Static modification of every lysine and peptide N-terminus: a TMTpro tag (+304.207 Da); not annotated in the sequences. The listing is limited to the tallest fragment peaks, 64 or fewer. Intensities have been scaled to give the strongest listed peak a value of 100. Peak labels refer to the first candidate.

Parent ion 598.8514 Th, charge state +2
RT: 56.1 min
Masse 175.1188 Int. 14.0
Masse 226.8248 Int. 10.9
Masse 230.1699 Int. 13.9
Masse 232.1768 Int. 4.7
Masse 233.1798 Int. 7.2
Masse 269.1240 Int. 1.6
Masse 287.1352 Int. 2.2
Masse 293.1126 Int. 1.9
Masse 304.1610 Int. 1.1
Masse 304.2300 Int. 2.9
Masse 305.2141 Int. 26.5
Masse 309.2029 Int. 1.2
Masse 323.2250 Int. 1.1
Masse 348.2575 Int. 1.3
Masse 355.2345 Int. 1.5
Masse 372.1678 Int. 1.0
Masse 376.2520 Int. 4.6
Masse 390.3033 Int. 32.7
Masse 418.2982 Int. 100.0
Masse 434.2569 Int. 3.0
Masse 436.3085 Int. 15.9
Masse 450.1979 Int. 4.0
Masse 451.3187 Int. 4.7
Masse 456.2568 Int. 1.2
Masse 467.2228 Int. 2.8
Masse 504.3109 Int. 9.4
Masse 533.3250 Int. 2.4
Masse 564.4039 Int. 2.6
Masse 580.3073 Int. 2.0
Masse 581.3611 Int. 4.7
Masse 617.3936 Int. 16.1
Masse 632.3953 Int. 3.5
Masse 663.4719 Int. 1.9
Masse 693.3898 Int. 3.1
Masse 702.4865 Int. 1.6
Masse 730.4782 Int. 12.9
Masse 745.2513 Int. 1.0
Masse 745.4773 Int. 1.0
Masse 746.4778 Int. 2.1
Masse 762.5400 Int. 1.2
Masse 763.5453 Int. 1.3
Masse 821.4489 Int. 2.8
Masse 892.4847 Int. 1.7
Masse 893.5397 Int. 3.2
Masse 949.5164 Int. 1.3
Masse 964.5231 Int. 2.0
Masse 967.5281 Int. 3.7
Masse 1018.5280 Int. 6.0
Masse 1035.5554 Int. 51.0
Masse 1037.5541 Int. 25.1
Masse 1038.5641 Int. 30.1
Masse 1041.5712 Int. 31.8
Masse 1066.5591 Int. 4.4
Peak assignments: y1 (175.1188) | y2-NH3 (287.1352) | y2 (304.1610) | tag ion (305.2141) | a1 (348.2575) | b1 (376.2520) | y3-NH3 (450.1979) | y3 (467.2228) | b2 (504.3109) | y4 (580.3073) | b3 (617.3936) | y5 (693.3898) | a4 (702.4865) | b4 (730.4782) | y6 (821.4489) | b5 (893.5397)
Rank 1: AQLLYER [0.99]
Chemical formula: C48[13C]7H90N12[15N]2O15
Calculated monoisotopic mass: 1195.6886 Da
Precursor error: -0.3 ppm
Backbone bonds with an ion: 6 of 6
Precursor neutral mass: 1195.688 Da
Order not shown by the fragments: none

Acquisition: The digesting enzyme was trypsin. Measured on Orbitrap Fusion Lumos.